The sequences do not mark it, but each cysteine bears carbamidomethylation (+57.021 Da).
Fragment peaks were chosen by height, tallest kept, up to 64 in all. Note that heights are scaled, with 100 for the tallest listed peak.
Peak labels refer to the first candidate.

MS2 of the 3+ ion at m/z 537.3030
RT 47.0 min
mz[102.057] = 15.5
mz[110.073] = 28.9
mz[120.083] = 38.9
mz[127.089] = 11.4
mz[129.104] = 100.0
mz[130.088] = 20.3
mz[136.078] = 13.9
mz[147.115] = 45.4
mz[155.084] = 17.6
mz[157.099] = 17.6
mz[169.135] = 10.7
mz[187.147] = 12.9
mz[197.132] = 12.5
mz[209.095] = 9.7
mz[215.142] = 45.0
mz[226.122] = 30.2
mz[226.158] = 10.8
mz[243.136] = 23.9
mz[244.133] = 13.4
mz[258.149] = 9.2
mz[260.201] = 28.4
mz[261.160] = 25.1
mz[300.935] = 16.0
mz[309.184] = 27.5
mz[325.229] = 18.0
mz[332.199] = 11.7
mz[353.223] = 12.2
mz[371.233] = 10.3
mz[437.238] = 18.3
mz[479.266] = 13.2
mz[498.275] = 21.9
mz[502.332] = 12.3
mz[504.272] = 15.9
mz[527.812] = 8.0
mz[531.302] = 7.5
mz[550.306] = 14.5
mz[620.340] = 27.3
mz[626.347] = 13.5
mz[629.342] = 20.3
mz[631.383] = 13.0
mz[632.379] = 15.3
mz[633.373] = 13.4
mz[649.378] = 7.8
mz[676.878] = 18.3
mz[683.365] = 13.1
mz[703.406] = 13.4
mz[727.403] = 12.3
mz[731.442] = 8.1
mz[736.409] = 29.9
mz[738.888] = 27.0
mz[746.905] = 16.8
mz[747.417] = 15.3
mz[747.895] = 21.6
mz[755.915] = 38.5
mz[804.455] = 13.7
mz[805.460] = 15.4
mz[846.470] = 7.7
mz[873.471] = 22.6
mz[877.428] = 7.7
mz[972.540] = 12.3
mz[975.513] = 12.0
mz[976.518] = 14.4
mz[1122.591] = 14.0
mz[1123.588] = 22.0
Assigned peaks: 110.073 = Imm-H; 120.083 = Imm-F; 129.104 = a2; 130.088 = y1-NH3; 147.115 = y1; 157.099 = b2; 187.147 = TL-CO internal; 197.132 = TL-H2O internal; 215.142 = TL internal; 244.133 = y2-NH3; 258.149 = b3; 261.160 = y2; 332.199 = y3; 353.223 = b4-H2O; 371.233 = b4; 437.238 = y8²⁺; 479.266 = y4; 531.302 = precursor-H2O³⁺; 550.306 = y5; 620.340 = y12²⁺; 649.378 = y6; 676.878 = y13²⁺; 727.403 = y14²⁺; 736.409 = y7; 746.905 = y15-H2O²⁺; 755.915 = y15²⁺; 873.471 = y8; 972.540 = y9
Best match: VGTLN[Ammonia-loss]GIVHSVAFANK 0.70
Observed mass: 1608.887 Da

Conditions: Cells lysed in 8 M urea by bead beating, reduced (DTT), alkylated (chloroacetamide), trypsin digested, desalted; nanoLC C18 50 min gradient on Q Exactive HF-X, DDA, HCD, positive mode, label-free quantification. The sample: material: bacterial cells; medium: meat simulation medium; time: exponential growth phase. Peptides were produced with trypsin as the protease. Note that the data were acquired on Q Exactive HF-X with HCD fragmentation.